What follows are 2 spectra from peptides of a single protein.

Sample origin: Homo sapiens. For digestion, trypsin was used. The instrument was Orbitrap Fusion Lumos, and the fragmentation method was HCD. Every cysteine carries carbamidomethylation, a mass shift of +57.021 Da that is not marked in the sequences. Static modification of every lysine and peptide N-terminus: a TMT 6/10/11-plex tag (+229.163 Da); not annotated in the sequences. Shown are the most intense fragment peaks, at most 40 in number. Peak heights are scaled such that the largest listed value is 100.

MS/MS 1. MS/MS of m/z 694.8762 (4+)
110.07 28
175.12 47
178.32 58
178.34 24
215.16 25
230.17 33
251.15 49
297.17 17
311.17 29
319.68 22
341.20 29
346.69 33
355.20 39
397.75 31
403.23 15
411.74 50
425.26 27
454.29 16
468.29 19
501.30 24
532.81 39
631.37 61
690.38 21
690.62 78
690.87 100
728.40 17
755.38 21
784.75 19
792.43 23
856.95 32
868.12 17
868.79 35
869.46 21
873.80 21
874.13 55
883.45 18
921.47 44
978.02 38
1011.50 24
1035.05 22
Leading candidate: RDHALLEEQSKQQSNEHLR
Certainty: secure, 99%
Assigned peaks: immonium H 110.07; y1 175.12; tag ion 230.17; b2++ 251.15; b3-NH3++ 311.17; b3++ 319.68; b4-NH3++ 346.69; b4++ 355.20; b5-NH3++ 403.23; b5++ 411.74; y3 425.26; b6++ 468.29; b2 501.30; b7++ 532.81; precursor-H2O++++ 690.38; precursor-NH3++++ 690.62; precursor-NH3++++ isotope 690.87; y10++ 728.40; y6 755.38; b16+++ 784.75; y11++ 792.43; y12++ 856.95; y7 883.45; y13++ 921.47; y14++ 978.02; y8 1011.50

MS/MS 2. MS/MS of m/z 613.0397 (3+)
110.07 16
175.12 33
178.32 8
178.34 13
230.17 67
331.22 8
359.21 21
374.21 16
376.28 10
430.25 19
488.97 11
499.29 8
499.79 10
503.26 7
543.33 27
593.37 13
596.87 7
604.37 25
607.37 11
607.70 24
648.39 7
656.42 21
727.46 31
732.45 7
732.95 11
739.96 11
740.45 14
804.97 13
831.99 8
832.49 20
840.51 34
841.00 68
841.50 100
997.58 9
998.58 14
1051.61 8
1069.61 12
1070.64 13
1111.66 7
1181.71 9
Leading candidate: EAILAIHKEAQR
Certainty: secure, 99%
Assigned peaks: immonium H 110.07; y1 175.12; tag ion 230.17; a1 331.22; b1 359.21; y3 374.21; b2 430.25; y6++ 499.29; y4 503.26; b3 543.33; precursor-NH3+++ 607.37; precursor-NH3+++ isotope 607.70; b4 656.42; b5 727.46; b9++ 732.45; b9++ isotope 732.95; y11++ 739.96; y11++ isotope 740.45; b11++ 831.99; y6 997.58; y8 1181.71

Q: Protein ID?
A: Alpha-actinin-4 (ACTN4, O43707).

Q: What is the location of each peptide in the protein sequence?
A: EAILAIHKEAQR (585-596), RDHALLEEQSKQQSNEHLR (633-651).

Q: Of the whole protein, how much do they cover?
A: 31 of 911 residues, which is 3%.